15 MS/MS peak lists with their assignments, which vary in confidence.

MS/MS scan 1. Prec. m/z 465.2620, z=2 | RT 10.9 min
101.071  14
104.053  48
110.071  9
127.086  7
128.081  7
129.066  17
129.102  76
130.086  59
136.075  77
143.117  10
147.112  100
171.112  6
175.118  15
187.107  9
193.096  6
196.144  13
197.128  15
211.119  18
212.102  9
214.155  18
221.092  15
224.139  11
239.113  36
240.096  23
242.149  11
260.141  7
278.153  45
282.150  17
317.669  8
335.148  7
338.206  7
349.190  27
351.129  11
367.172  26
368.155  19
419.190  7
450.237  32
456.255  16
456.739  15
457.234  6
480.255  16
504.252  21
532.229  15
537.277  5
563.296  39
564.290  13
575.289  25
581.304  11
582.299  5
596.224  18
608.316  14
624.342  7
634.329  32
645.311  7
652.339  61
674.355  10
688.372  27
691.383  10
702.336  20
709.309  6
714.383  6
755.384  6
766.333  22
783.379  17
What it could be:
* QLLAGSGGAR: likely, 80%
Matched peaks:
175.118: y_1
504.252: y_6
575.289: y_7
688.372: y_8
242.149: b_2
224.139: b_2-H2O
338.206: b_3-NH3
101.071: a_1
214.155: a_2
456.255: precursor-H2O++

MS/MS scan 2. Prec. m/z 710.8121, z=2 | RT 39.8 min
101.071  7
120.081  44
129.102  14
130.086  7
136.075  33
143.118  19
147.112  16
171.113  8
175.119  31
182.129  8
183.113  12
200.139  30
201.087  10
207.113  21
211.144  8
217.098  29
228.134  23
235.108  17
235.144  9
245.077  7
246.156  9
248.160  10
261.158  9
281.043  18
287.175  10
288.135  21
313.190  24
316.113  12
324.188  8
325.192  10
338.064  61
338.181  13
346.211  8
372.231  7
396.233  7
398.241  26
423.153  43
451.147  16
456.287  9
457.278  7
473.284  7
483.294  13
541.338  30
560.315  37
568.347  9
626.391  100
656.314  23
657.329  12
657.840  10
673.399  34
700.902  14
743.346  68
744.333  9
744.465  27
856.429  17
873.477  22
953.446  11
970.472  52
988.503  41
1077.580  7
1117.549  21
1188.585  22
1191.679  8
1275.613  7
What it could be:
* C(triox)EGINISGNFYR: probable, 85%
Modifications: trioxidation on C1; Mass error: +0.5 ppm; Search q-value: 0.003; From protein: Large ribosomal subunit protein uL13 (RPL13A, P40429)
Matched peaks:
175.119: y_1
338.181: y_2
656.314: y_5
743.346: y_6
856.429: y_7
970.472: y_8
281.043: b_2
338.064: b_3
451.147: b_4
953.446: y_8-NH3
423.153: a_4
398.241: GINI internal
120.081: imm(F)
136.075: imm(Y)

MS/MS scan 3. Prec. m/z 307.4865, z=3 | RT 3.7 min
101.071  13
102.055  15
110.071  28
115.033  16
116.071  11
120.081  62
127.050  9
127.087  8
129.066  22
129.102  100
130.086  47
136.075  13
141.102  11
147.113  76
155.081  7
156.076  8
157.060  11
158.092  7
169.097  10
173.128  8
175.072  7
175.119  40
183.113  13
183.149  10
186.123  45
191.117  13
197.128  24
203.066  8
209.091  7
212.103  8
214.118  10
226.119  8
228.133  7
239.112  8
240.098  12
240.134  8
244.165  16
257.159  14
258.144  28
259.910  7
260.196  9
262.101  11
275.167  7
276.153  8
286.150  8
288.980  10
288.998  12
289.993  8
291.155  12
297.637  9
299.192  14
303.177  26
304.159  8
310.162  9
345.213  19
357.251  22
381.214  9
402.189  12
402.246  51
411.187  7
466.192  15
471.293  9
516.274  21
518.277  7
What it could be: unknown

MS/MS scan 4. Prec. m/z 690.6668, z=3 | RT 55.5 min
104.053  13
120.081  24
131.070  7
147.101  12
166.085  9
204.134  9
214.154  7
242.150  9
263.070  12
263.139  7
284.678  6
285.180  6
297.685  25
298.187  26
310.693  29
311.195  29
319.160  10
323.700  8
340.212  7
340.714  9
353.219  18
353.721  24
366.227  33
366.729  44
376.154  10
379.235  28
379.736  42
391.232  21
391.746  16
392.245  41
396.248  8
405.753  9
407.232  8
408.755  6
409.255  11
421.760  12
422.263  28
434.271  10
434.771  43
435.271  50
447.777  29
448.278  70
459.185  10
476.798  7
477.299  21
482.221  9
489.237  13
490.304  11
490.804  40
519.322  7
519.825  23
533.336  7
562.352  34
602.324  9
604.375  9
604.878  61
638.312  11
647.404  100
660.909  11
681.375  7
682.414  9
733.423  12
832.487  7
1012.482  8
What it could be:
* DM(ox)IILPEMVGSMVGVYN(deam)GK: possible, 45%
Matched peaks:
204.134: y_2
319.160: y_3
482.221: y_4
638.312: y_6
1012.482: y_10
263.070: b_2
376.154: b_3
489.237: b_4
602.324: b_5
681.375: b_6-H2O
104.053: imm(M)

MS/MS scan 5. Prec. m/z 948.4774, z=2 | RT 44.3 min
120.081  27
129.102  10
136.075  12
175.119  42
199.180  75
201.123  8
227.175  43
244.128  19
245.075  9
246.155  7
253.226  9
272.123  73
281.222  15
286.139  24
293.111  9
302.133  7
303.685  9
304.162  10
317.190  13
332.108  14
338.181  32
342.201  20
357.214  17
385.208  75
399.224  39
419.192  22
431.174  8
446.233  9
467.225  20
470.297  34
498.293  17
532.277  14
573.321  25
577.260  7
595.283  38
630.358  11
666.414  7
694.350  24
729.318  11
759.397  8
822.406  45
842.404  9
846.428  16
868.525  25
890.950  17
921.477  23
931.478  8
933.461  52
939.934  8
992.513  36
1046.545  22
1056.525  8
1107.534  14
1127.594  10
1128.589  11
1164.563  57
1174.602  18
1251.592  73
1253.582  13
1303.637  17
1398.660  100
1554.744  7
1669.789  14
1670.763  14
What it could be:
* IIDGVFSGDAVQVQEYR: confident, 99%
Modifications: none; Mass error: -1.2 ppm; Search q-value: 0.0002; From protein: Phosphorylase b kinase regulatory subunit alpha, liver isoform (PHKA2, P46019)
Matched peaks:
175.119: y_1
338.181: y_2
467.225: y_3
595.283: y_4
694.350: y_5
822.406: y_6
921.477: y_7
992.513: y_8
1107.534: y_9
1164.563: y_10
1251.592: y_11
1398.660: y_12
1554.744: y_14
1669.789: y_15
227.175: b_2
342.201: b_3
399.224: b_4
498.293: b_5
1056.525: b_11-H2O
199.180: a_2
470.297: a_5
272.123: DGV internal
286.139: IDG internal
293.111: EY internal
304.162: GVF internal
385.208: IDGV internal
419.192: DGVF internal
120.081: imm(F)
136.075: imm(Y)

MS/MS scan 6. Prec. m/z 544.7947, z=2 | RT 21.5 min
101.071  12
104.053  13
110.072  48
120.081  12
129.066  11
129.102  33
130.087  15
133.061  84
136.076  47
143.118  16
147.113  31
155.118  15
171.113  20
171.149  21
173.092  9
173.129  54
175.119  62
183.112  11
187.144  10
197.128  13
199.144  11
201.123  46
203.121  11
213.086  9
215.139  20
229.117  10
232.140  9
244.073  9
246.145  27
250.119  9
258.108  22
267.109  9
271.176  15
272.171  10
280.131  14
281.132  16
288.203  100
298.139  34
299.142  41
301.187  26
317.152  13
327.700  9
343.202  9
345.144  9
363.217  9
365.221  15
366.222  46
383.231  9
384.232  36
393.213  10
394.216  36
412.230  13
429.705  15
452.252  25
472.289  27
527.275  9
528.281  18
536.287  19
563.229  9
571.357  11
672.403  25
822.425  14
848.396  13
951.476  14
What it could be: unassigned

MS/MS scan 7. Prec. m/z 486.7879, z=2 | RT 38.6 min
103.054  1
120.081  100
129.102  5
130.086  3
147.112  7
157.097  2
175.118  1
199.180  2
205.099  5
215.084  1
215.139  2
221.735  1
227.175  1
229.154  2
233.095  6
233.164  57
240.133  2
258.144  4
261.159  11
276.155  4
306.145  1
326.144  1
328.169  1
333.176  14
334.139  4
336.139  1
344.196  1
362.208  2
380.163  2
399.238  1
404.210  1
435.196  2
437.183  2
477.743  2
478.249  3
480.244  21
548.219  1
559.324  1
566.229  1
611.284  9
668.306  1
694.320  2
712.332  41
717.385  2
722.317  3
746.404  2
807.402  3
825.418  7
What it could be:
* KPEVRTNK isolated at M+1: possible, 55%
Matched peaks:
147.112: y_1
261.159: y_2
362.208: y_3
746.404: y_6
129.102: y_1-H2O
130.086: y_1-NH3
344.196: y_3-H2O

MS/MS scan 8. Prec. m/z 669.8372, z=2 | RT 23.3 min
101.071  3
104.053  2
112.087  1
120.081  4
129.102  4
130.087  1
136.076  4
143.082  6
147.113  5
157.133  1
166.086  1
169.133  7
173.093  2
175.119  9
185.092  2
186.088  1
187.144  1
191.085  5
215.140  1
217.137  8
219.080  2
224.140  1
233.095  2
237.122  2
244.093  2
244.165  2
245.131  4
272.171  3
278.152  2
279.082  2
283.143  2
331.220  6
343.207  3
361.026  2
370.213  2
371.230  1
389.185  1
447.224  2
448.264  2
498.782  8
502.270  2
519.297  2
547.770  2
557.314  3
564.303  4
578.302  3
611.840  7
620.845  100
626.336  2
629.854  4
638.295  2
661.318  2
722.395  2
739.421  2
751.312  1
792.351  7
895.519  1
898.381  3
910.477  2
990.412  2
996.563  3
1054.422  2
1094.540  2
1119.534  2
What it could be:
* LMTGVIS(ph)PERR: confident, 98%
Modifications: phosphorylation on S7; Mass error: +5.4 ppm; From protein: Maternal embryonic leucine zipper kinase (MELK, Q14680)
Matched peaks:
175.119: y_1
331.220: y_2
557.314: y_4
1094.540: y_9
547.770: y_9++
245.131: b_2
502.270: b_5
626.336: y_5-H3PO4
739.421: y_6-H3PO4
370.213: y_6-H3PO4++
996.563: y_9-H3PO4
498.782: y_9-H3PO4++
564.303: y_10-H3PO4++
910.477: b_9-H3PO4
217.137: a_2
620.845: precursor-H3PO4++
661.318: precursor-NH3++
233.095: MT internal
371.230: TGVI internal
389.185: MTGV internal
104.053: imm(M)
112.087: imm(R-NH3)

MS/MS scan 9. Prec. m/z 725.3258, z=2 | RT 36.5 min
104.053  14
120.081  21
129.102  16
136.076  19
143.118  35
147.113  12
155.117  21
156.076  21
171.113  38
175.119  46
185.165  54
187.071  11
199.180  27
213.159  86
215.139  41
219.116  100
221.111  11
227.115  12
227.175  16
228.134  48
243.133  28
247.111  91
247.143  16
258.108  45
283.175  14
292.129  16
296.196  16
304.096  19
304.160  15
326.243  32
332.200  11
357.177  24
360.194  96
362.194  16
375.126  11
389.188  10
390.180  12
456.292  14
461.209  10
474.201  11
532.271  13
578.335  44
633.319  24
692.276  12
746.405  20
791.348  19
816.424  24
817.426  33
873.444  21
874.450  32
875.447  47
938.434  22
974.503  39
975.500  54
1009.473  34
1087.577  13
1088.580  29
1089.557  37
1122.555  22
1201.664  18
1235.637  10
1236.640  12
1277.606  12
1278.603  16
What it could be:
* IEGDMIVC(cam)AAYAH: likely, 80%
Matched peaks:
156.076: y_1
227.115: y_2
390.180: y_3
461.209: y_4
692.276: y_6
791.348: y_7
243.133: b_2
215.139: a_2
104.053: imm(M)
136.076: imm(Y)

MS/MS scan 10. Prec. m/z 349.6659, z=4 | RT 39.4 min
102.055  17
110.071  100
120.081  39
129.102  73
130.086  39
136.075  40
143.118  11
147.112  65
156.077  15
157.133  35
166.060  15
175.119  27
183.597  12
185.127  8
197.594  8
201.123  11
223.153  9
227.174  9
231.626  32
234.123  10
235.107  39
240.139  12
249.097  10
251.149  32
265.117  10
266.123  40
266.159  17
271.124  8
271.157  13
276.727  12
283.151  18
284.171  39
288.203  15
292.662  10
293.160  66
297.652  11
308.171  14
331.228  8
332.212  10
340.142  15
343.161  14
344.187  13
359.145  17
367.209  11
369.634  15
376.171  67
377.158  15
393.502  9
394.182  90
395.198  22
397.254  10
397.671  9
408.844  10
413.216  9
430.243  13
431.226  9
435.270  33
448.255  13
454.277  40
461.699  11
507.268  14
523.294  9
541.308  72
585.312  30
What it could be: unassigned

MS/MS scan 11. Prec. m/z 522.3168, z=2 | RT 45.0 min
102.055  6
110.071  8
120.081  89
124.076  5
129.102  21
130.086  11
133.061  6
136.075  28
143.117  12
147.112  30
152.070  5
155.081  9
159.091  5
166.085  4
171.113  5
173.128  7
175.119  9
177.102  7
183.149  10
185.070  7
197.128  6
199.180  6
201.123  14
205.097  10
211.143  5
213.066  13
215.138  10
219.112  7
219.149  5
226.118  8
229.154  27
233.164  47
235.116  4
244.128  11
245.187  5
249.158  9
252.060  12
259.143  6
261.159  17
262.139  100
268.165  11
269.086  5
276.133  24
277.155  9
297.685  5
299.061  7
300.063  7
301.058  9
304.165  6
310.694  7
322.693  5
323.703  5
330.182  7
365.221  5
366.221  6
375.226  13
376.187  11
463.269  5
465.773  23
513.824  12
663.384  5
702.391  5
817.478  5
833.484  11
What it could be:
* IPGLLSPHPL: likely, 80%
Matched peaks:
229.154: y_2
463.269: y_4
663.384: y_6
833.484: y_8
465.773: y_9++
211.143: b_2
268.165: b_3
183.149: a_2
110.071: imm(H)

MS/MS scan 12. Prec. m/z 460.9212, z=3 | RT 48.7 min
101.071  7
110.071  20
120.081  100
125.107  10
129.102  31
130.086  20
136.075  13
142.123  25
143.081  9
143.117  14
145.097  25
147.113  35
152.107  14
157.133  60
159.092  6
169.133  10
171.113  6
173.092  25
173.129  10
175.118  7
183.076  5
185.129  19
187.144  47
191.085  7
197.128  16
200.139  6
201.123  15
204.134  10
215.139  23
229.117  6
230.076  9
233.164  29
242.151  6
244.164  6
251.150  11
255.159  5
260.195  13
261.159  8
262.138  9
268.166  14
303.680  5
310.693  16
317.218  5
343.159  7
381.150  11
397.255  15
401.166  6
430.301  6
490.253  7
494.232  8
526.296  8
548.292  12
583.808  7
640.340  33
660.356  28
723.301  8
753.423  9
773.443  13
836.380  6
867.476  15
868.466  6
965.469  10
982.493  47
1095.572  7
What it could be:
* QRLNQISHDIR isolated at M+1: possible, 60%
* VNANMSHPLVLGK isolated at M+1: unlikely, 10%
Matched peaks (best match):
175.118: y_1
868.466: y_7
982.493: y_8
1095.572: y_9
548.292: y_9++
640.340: b_5
753.423: b_6
262.138: y_4-NH3++
965.469: y_8-NH3
101.071: a_1
110.071: imm(H)

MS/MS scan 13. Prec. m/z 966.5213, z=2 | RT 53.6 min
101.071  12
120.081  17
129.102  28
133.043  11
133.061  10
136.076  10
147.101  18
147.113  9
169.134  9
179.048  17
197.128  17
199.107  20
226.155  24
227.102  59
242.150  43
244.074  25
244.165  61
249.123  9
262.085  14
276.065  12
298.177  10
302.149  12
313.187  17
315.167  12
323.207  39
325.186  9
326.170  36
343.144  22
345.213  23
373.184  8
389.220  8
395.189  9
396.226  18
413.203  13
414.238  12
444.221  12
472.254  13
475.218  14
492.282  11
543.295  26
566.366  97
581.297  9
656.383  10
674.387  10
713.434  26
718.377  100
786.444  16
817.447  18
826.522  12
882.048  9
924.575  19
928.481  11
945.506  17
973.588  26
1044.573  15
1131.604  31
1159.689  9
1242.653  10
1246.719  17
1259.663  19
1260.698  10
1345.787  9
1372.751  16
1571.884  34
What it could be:
* C(cam)TVPEVSSVFIFPPKPK: confident, 99%
Modifications: carbamidomethylation on C1; Mass error: +2.8 ppm; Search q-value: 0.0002
Matched peaks:
147.113: y_1
244.165: y_2
566.366: y_5
713.434: y_6
826.522: y_7
973.588: y_8
1159.689: y_10
1246.719: y_11
1345.787: y_12
1571.884: y_14
786.444: y_14++
262.085: b_2
129.102: y_1-H2O
226.155: y_2-H2O
244.074: b_2-H2O
343.144: b_3-H2O
133.043: a_1
298.177: TVP internal
323.207: PPK internal
326.170: VPE internal
413.203: PEVS internal
120.081: imm(F)

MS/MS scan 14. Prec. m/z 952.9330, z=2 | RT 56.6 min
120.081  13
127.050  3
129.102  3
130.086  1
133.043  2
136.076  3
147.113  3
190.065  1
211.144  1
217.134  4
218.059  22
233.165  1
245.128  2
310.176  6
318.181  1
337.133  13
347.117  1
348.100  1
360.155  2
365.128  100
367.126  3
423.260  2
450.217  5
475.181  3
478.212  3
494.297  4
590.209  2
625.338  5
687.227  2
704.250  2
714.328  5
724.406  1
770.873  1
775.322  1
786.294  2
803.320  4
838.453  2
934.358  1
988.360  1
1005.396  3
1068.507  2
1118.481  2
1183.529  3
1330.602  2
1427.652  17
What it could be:
* C(cam)GFLPFDDDNVMALYK: confident, 99%
Modifications: carbamidomethylation on C1; Mass error: +1.6 ppm; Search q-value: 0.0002; From protein: Maternal embryonic leucine zipper kinase (MELK, Q14680)
Matched peaks:
147.113: y_1
310.176: y_2
423.260: y_3
494.297: y_4
625.338: y_5
724.406: y_6
838.453: y_7
1068.507: y_9
1183.529: y_10
1330.602: y_11
1427.652: y_12
714.328: y_12++
770.873: y_13++
218.059: b_2
365.128: b_3
478.212: b_4
129.102: y_1-H2O
130.086: y_1-NH3
347.117: b_3-H2O
133.043: a_1
190.065: a_2
337.133: a_3
450.217: a_4
211.144: LP internal
217.134: PF-CO internal
245.128: PF internal
318.181: GFL internal
360.155: PFD internal
475.181: PFDD internal
590.209: PFDDD internal
704.250: PFDDDN internal
120.081: imm(F)
136.076: imm(Y)

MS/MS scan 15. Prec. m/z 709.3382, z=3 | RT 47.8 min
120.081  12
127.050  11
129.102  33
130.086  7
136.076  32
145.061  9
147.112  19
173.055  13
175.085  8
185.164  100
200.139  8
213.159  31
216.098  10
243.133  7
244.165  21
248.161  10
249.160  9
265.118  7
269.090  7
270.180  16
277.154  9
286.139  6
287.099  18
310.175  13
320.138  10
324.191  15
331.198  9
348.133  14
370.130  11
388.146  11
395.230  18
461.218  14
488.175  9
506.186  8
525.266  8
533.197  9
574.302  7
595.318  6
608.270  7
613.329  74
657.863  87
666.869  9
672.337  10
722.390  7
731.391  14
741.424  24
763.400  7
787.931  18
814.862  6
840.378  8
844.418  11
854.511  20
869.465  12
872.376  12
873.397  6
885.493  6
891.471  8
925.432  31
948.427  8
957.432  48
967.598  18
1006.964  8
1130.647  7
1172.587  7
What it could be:
* IVGLDQVTGM(ox)TETAFGSAYK and a sodium ion in place of a proton (+21.982 Da), position not fixed by the fragments: probable, 90%
From protein: Myosin-10 (MYH10, P35580)
Matched peaks:
147.112: y_1
310.175: y_2
525.266: y_5
672.337: y_6
844.418: y_8
814.862: y_15++
872.376: y_16++
957.432: y_18++
1006.964: y_19++
213.159: b_2
270.180: b_3
129.102: y_1-H2O
130.086: y_1-NH3
840.378: y_16-CH4SO++
925.432: y_18-CH4SO++
948.427: y_18-H2O++
185.164: a_2
216.098: GSA internal
286.139: GLD internal
120.081: imm(F)
136.076: imm(Y)

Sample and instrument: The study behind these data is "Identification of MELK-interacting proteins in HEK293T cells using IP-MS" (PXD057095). This one is from Homo sapiens. Experimental condition: strain: HEK293T; material: cell lysate; extract: anti-FLAG immunoprecipitate, 3×FLAG peptide eluate; time: 48 h after transfection. Cleaved with trypsin. Instrument = Q Exactive HF; fragmentation = HCD.